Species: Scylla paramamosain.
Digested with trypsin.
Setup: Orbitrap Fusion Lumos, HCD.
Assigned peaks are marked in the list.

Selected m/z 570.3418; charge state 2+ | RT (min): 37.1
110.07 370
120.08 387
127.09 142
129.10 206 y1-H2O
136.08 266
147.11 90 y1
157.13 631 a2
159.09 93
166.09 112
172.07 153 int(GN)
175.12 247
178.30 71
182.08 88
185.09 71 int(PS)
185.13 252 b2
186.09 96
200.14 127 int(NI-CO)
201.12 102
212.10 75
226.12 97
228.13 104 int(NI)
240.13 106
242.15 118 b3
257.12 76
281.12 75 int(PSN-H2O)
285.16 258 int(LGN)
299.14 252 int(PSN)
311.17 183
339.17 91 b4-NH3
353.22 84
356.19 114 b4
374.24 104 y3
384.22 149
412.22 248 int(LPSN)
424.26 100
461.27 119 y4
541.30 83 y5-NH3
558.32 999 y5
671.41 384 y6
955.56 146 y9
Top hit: ALGNILPSNLK
ID confidence: confident
Chemical formula: C51H90N14O15
Calculated mass: 1138.6710 Da
Mass error: -1.7 ppm
Matched intensity: 62%
Backbone bonds with an ion: 8 of 10
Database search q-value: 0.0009
Source protein: Carbonic anhydrase (O3P69_006338, A0AAW0U2T6)
Order taken from the database: A1-L2, N9-L10